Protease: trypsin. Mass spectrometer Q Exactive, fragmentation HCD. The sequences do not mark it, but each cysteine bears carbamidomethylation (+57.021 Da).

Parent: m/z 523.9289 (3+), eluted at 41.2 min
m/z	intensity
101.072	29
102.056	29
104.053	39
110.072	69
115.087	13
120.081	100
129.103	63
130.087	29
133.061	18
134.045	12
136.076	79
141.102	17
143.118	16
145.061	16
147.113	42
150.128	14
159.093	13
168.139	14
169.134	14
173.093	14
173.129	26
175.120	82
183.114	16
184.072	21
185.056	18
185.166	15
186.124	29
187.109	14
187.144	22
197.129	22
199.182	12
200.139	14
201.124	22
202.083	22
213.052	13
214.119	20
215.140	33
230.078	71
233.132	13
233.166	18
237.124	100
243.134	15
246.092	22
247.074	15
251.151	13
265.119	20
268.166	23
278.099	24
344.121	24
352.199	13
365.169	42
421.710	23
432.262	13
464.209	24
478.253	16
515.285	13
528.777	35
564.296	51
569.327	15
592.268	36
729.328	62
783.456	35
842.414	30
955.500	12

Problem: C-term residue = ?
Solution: Arginine (R)

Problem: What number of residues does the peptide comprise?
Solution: Number of residues: 14.

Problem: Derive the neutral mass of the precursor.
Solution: Using (m/z − 1.00728) × 3, the mass is 1568.765 Da.

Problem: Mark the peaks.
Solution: 101.072 Imm-Q, 110.072 Imm-H, 175.120 y1, 202.083 a2, 213.052 b2-NH3, 230.078 b2, 344.121 b3, 365.169 y6^2, 421.710 y7^2, 464.209 y4, 478.253 y8^2, 528.777 y9^2, 564.296 y10^2, 592.268 y5, 729.328 y6, 842.414 y7, 955.500 y8

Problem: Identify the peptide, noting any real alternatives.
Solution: NDNVATLLHQSSDR (confidence 99%)

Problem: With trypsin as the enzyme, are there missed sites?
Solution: Missed cleavages: none.

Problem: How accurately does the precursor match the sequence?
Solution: That is an error of +6.7 ppm, since the calculated m/z is 523.9254.